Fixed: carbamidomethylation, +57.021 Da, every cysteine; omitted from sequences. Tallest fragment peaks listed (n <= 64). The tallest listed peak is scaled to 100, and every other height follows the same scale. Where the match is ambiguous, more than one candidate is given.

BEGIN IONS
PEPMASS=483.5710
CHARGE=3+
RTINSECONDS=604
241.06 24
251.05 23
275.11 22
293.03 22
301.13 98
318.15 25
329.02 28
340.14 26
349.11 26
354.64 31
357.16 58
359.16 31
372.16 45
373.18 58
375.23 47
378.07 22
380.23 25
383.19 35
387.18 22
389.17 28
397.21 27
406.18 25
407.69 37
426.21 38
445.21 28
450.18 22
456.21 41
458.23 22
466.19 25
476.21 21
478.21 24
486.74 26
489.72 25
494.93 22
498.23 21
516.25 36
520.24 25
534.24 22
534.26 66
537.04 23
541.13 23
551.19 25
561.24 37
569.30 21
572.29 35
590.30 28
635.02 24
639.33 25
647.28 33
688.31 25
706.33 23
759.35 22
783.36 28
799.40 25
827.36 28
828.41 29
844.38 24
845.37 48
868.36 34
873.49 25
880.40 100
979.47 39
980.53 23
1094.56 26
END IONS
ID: CPVIVSSTAHYSK (prob. 0.75)
Precursor neutral mass: 1447.691 Da
Assigned peaks:
b3: 357.16
y3: 397.21
y4-H2O: 516.25
y4: 534.26
b5: 569.30
y6: 706.33
y8: 880.40
y9: 979.47

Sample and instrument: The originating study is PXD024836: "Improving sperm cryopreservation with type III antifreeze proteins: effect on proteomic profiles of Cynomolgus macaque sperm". Experimental condition: organism: Macaca fascicularis; material: sperm. The digesting enzyme was trypsin. MS used: timsTOF Pro.